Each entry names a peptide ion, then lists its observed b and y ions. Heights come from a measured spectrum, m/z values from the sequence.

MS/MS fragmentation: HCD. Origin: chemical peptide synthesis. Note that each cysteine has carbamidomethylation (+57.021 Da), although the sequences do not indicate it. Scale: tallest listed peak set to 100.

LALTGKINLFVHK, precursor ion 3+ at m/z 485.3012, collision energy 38
picco 1156.684 int. 10 (y10)
picco 1055.636 int. 18 (y9)
picco 998.615 int. 7 (y8)
picco 870.520 int. 55 (y7)
picco 811.504 int. 5 (b8)
picco 757.436 int. 50 (y6)
picco 697.461 int. 2 (b7)
picco 670.906 int. 8 (y12++)
picco 643.393 int. 17 (y5)
picco 635.388 int. 10 (y11++)
picco 584.377 int. 6 (b6)
picco 578.846 int. 26 (y10++)
picco 530.309 int. 26 (y4)
picco 528.322 int. 18 (y9++)
picco 499.811 int. 11 (y8++)
picco 435.763 int. 3 (y7++)
picco 383.240 int. 30 (y3)
picco 298.213 int. 2 (b3)
picco 284.172 int. 100 (y2)
picco 185.128 int. 94 (b2)
picco 147.113 int. 26 (y1)

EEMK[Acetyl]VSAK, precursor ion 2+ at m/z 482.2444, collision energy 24
picco 834.439 int. 4 (y7)
picco 705.396 int. 58 (y6)
picco 574.356 int. 60 (y5)
picco 560.238 int. 2 (b4)
picco 417.723 int. 2 (y7++)
picco 404.250 int. 100 (y4)
picco 353.202 int. 49 (y6++)
picco 305.182 int. 100 (y3)
picco 287.682 int. 6 (y5++)
picco 259.092 int. 16 (b2)
picco 218.150 int. 15 (y2)
picco 147.113 int. 16 (y1)

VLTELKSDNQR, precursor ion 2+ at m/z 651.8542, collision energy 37
picco 1203.633 int. 5 (y10)
picco 1090.549 int. 61 (y9)
picco 989.501 int. 30 (y8)
picco 860.458 int. 60 (y7)
picco 747.374 int. 86 (y6)
picco 619.279 int. 100 (y5)
picco 556.334 int. 1 (b5)
picco 545.778 int. 23 (y9++)
picco 532.247 int. 13 (y4)
picco 495.254 int. 5 (y8++)
picco 443.250 int. 7 (b4)
picco 430.733 int. 12 (y7++)
picco 417.220 int. 56 (y3)
picco 374.191 int. 13 (y6++)
picco 314.207 int. 14 (b3)
picco 303.178 int. 5 (y2)
picco 213.160 int. 44 (b2)
picco 175.119 int. 15 (y1)

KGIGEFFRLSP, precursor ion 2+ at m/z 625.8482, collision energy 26
picco 1135.626 int. 7 (b10)
picco 1122.594 int. 57 (y10)
picco 1065.573 int. 16 (y9)
picco 1048.594 int. 4 (b9)
picco 952.489 int. 39 (y8)
picco 935.510 int. 3 (b8)
picco 895.467 int. 10 (y7)
picco 779.409 int. 3 (b7)
picco 766.425 int. 20 (y6)
picco 632.340 int. 5 (b6)
picco 619.356 int. 12 (y5)
picco 568.317 int. 100 (b10++)
picco 524.801 int. 14 (b9++)
picco 485.272 int. 8 (b5)
picco 472.288 int. 5 (y4)
picco 468.259 int. 10 (b8++)
picco 356.229 int. 6 (b4)
picco 316.187 int. 2 (y3)
picco 299.208 int. 19 (b3)
picco 203.103 int. 8 (y2)
picco 186.124 int. 9 (b2)
picco 116.071 int. 19 (y1)

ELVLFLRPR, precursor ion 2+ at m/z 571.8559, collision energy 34
picco 968.593 int. 7 (b8)
picco 900.578 int. 27 (y7)
picco 871.540 int. 11 (b7)
picco 801.509 int. 51 (y6)
picco 688.425 int. 47 (y5)
picco 602.355 int. 4 (b5)
picco 541.357 int. 19 (y4)
picco 507.335 int. 54 (y8++)
picco 455.286 int. 8 (b4)
picco 450.793 int. 52 (y7++)
picco 428.273 int. 9 (y3)
picco 401.258 int. 27 (y6++)
picco 344.716 int. 11 (y5++)
picco 342.202 int. 40 (b3)
picco 272.172 int. 32 (y2)
picco 271.182 int. 3 (y4++)
picco 243.134 int. 100 (b2)
picco 175.119 int. 30 (y1)

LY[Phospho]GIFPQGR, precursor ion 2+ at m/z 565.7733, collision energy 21
picco 1017.455 int. 8 (y8)
picco 899.406 int. 3 (b7)
picco 774.426 int. 34 (y7)
picco 771.348 int. 1 (b6)
picco 717.404 int. 4 (y6)
picco 674.295 int. 47 (b5)
picco 604.320 int. 71 (y5)
picco 527.227 int. 56 (b4)
picco 509.231 int. 2 (y8++)
picco 457.252 int. 100 (y4)
picco 414.142 int. 13 (b3)
picco 360.199 int. 3 (y3)
picco 357.121 int. 32 (b2)
picco 232.140 int. 5 (y2)
picco 175.119 int. 1 (y1)

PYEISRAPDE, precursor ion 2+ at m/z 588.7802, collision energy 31
picco 1079.500 int. 56 (y9)
picco 1029.500 int. 3 (b9)
picco 916.437 int. 100 (y8)
picco 817.420 int. 9 (b7)
picco 787.394 int. 50 (y7)
picco 746.383 int. 4 (b6)
picco 674.310 int. 44 (y6)
picco 590.282 int. 1 (b5)
picco 587.278 int. 6 (y5)
picco 540.254 int. 3 (y9++)
picco 515.254 int. 10 (b9++)
picco 503.250 int. 5 (b4)
picco 457.740 int. 2 (b8++)
picco 431.177 int. 4 (y4)
picco 409.214 int. 4 (b7++)
picco 390.166 int. 42 (b3)
picco 373.695 int. 1 (b6++)
picco 360.140 int. 13 (y3)
picco 263.087 int. 2 (y2)
picco 261.123 int. 46 (b2)
picco 148.060 int. 7 (y1)

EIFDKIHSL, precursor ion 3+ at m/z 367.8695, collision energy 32
picco 859.467 int. 8 (y7)
picco 712.399 int. 58 (y6)
picco 597.372 int. 34 (y5)
picco 469.277 int. 32 (y4)
picco 430.237 int. 34 (y7++)
picco 356.703 int. 35 (y6++)
picco 356.193 int. 100 (y3)
picco 299.190 int. 19 (y5++)
picco 243.134 int. 4 (b2)
picco 219.134 int. 59 (y2)
picco 132.102 int. 42 (y1)
picco 110.071 int. 71 (imm(H))

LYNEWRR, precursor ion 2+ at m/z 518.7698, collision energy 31
picco 923.448 int. 10 (y6)
picco 862.421 int. 36 (b6)
picco 760.385 int. 30 (y5)
picco 706.320 int. 4 (b5)
picco 646.342 int. 7 (y4)
picco 520.240 int. 16 (b4)
picco 517.299 int. 33 (y3)
picco 462.228 int. 69 (y6++)
picco 391.198 int. 19 (b3)
picco 380.696 int. 27 (y5++)
picco 331.220 int. 6 (y2)
picco 323.675 int. 7 (y4++)
picco 277.155 int. 39 (b2)
picco 175.119 int. 100 (y1)

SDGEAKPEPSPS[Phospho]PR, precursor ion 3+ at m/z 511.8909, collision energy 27
picco 998.443 int. 6 (b10)
picco 946.403 int. 40 (y8)
picco 814.358 int. 19 (b8)
picco 723.817 int. 20 (y13++)
picco 720.308 int. 29 (y6)
picco 666.303 int. 100 (y12++)
picco 637.792 int. 8 (y11++)
picco 623.255 int. 9 (y5)
picco 588.262 int. 5 (b6)
picco 573.271 int. 21 (y10++)
picco 537.753 int. 10 (y9++)
picco 536.223 int. 34 (y4)
picco 473.705 int. 13 (y8++)
picco 456.209 int. 7 (b9++)
picco 439.170 int. 3 (y3)
picco 389.130 int. 5 (b4)
picco 360.657 int. 21 (y6++)
picco 272.172 int. 55 (y2)
picco 268.615 int. 24 (y4++)
picco 260.088 int. 13 (b3)
picco 203.066 int. 67 (b2)
picco 175.119 int. 9 (y1)

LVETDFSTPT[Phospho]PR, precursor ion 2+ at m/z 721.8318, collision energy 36
picco 885.387 int. 7 (y7)
picco 738.318 int. 10 (y6)
picco 651.286 int. 9 (y5)
picco 551.234 int. 4 (y9++)
picco 550.238 int. 10 (y4)
picco 342.202 int. 6 (b3)
picco 272.172 int. 100 (y2)
picco 213.160 int. 38 (b2)
picco 175.119 int. 18 (y1)

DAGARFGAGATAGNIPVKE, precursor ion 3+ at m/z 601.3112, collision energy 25
picco 975.464 int. 12 (b11)
picco 928.510 int. 19 (y9)
picco 874.417 int. 31 (b10)
picco 827.937 int. 6 (b18++)
picco 827.462 int. 44 (y8)
picco 808.431 int. 31 (y17++)
picco 803.379 int. 25 (b9)
picco 779.920 int. 6 (y16++)
picco 756.425 int. 81 (y7)
picco 746.358 int. 19 (b8)
picco 699.404 int. 12 (y6)
picco 665.829 int. 50 (b15++)
picco 609.286 int. 25 (b14++)
picco 552.265 int. 12 (b13++)
picco 523.754 int. 12 (b12++)
picco 488.236 int. 31 (b11++)
picco 472.277 int. 100 (y4)
picco 464.759 int. 12 (y9++)
picco 437.712 int. 25 (b10++)
picco 402.193 int. 12 (b9++)
picco 276.155 int. 31 (y2)
picco 187.071 int. 12 (b2)
picco 148.060 int. 44 (y1)

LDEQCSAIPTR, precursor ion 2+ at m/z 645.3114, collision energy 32
picco 1176.531 int. 10 (y10)
picco 1061.504 int. 9 (y9)
picco 932.462 int. 15 (y8)
picco 804.403 int. 48 (y7)
picco 646.250 int. 1 (b5)
picco 644.373 int. 39 (y6)
picco 557.341 int. 15 (y5)
picco 486.303 int. 15 (y4)
picco 486.219 int. 5 (b4)
picco 402.705 int. 1 (y7++)
picco 373.219 int. 100 (y3)
picco 358.161 int. 7 (b3)
picco 276.167 int. 2 (y2)
picco 229.118 int. 20 (b2)
picco 175.119 int. 10 (y1)